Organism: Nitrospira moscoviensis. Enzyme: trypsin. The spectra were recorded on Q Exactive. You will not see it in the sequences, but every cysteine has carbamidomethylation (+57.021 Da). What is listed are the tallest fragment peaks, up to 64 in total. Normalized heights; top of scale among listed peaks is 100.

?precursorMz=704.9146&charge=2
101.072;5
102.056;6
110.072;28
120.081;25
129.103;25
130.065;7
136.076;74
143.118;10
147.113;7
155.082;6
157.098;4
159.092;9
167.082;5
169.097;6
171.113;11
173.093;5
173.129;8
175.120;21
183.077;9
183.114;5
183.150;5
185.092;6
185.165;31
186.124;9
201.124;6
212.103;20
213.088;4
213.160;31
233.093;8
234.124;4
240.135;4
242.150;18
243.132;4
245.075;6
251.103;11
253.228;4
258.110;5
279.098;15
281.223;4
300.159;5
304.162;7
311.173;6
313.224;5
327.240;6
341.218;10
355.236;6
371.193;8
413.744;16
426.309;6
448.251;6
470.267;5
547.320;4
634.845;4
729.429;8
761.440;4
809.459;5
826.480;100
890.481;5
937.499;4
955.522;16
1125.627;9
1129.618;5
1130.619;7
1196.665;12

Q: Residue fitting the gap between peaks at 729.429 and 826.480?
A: The gap comes to 97.051. The residue that fits is proline (P), residue mass 97.053.

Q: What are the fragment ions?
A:
* 175.12 = y1
* 729.43 = y7
* 826.48 = y8
* 413.74 = y8^2+
* 955.52 = y9
* 1125.63 = y11
* 1196.67 = y12
* 213.16 = b2
* 341.22 = b4
* 809.46 = y8-NH3
* 185.17 = a2
* 313.22 = a4
* 242.15 = int(LAG)
* 355.24 = int(LAGL)
* 371.19 = int(AGLE)
* 102.06 = imm E

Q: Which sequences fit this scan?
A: VLAGLEPPTSGVIR, probability 0.99